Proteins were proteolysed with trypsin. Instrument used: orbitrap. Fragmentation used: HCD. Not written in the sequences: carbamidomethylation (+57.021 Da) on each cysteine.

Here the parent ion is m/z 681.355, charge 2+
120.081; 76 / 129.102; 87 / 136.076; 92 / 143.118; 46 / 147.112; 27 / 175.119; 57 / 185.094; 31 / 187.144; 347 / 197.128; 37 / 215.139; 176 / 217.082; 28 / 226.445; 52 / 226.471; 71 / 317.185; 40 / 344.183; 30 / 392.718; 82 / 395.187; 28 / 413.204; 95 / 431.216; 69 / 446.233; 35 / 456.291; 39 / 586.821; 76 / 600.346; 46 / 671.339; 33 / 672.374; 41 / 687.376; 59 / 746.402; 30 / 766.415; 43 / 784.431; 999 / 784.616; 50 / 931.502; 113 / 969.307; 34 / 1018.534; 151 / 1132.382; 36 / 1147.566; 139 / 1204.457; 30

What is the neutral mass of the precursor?
The value is 1360.695 Da, the product of (m/z − 1.00728) and 2.

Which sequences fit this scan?
1. TLESFPSGSPAIR, 0.99

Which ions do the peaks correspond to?
ion	m/z
immonium F	120.081
y1	175.119
int PS	185.094
a2	187.144
b2-H2O	197.128
b2	215.139
int ES	217.082
b3	344.183
y8++	392.718
b4-H2O	413.204
b4	431.216
y4	456.291
y6	600.346
y7	687.376
y8-H2O	766.415
y8	784.431
y9	931.502
y10	1018.534
y11	1147.566

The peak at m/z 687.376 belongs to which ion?
The peak at m/z 687.376 is y7: the last 7 residues (SGSPAIR), charge 1+.

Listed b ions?
b2, b3 and b4.

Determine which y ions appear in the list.
y1, y4, y6, y7, y8, y9, y10 and y11.

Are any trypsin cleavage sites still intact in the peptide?
Missed cleavages: none.